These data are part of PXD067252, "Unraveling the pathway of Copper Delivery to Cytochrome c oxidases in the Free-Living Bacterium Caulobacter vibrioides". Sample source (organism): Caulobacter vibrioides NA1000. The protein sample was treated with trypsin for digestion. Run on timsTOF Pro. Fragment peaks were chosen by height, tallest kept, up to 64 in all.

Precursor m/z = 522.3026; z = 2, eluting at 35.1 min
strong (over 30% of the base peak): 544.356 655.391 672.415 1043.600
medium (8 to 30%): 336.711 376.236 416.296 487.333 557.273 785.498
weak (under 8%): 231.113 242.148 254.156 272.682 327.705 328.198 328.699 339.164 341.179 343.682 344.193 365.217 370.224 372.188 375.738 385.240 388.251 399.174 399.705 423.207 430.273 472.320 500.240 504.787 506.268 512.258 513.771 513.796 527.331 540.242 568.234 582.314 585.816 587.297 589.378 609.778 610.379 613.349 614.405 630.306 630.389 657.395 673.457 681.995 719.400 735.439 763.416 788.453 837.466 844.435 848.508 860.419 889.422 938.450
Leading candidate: [Gln->pyro-Glu]-QFLQGALKR
Confidence: very high, 99%
Mods: cyclisation to pyroglutamate on the N-terminus
Chemical formula: C48H78N14O12
Calculated monoisotopic mass: 1042.5924 Da
Backbone bonds with an ion: 5 of 8
Observed mass: 1042.591 Da
Ions assigned: 231.11 [a2]; 242.15 [internal-LQ]; 272.68 [y5^2]; 328.20 [y6-NH3^2]; 336.71 [y6^2]; 344.19 [a3]; 372.19 [b3]; 416.30 [y3]; 487.33 [y4]; 527.33 [y5-NH3]; 540.24 [b5-NH3]; 544.36 [y5]; 557.27 [b5]; 655.39 [y6-NH3]; 672.42 [y6]; 785.50 [y7]; 1043.60 [p]